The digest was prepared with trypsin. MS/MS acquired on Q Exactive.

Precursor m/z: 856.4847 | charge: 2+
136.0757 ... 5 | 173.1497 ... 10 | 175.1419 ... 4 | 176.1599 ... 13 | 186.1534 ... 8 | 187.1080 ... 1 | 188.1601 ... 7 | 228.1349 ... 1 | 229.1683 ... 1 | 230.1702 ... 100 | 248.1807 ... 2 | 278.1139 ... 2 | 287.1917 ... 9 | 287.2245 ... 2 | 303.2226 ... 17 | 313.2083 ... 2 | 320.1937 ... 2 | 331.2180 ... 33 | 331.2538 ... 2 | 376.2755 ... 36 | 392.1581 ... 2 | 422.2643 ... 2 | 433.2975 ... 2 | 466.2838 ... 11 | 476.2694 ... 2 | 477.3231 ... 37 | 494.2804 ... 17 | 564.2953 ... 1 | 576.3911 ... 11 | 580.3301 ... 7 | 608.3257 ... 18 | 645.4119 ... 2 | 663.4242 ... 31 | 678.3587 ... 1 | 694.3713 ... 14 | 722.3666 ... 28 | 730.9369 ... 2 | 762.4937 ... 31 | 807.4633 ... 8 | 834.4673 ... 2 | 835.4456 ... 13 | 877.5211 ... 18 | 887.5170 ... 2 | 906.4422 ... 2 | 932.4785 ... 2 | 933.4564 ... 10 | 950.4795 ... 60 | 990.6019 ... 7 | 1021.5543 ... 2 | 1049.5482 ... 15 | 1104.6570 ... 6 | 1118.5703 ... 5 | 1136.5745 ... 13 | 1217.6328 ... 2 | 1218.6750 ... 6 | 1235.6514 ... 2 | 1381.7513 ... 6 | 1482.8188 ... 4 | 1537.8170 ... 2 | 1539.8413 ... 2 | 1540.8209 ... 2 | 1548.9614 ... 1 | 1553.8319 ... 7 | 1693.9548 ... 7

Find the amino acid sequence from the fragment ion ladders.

The neutral mass of the precursor (m/z 856.4847, 2+) is 1710.955 Da.

y series, read from the C-terminus, starting from water plus a proton (19.018):
y1 376.2755: +357.2577 = K(+229.16)
y2 477.3231: +101.0476 = T
y3 576.3911: +99.0680 = V
y4 663.4242: +87.0331 = S
y5 762.4937: +99.0695 = V
y6 877.5211: +115.0274 = D
y7 990.6019: +113.0808 = L/I
y8 1104.6570: +114.0551 = N
y10 1381.7513: +277.0943 = a gap, perhaps N + Y
Subtract the last y ion from the whole peptide (MH+): 330.21 = T with the terminal +229.16

b ladder, read from the N-terminal end, beginning with a proton (1.007):
b1 331.2180: +330.2107 = T with the terminal +229.16
b2 494.2804: +163.0624 = Y
b3 608.3257: +114.0453 = N
b4 722.3666: +114.0409 = N
b5 835.4456: +113.0790 = L/I
b6 950.4795: +115.0339 = D
b7 1049.5482: +99.0687 = V
b8 1136.5745: +87.0263 = S
b9 1235.6514: +99.0769 = V
Last b ion to whole peptide (MH+, less water): 458.30 = a gap, perhaps K(+229.16) + T

The match is [TMT6plex]-TYNNLDVSVTK[TMT6plex] (calculated mass 1710.956 Da). The steps do not tell L from I, so the letters chosen there are not shown by the ladders.

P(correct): 99%
Matched peaks:
y1	376.2755
y2	477.3231
y3	576.3911
y4	663.4242
y5	762.4937
y6	877.5211
y7	990.6019
y8	1104.6570
y9	1218.6750
y10	1381.7513
b1	331.2180
b2	494.2804
b3	608.3257
b4	722.3666
b5	835.4456
b6	950.4795
b7	1049.5482
b8	1136.5745
b9	1235.6514
y4-H2O	645.4119
b2-H2O	476.2694
b6-H2O	932.4785
b6-NH3	933.4564
b8-H2O	1118.5703
b9-H2O	1217.6328
a1	303.2226
a2	466.2838
a3	580.3301
a4	694.3713
a7	1021.5543
int. VS	187.1080
int. NL	228.1349
int. YN	278.1139
int. YNN	392.1581
immonium Y	136.0757
tag ion	230.1702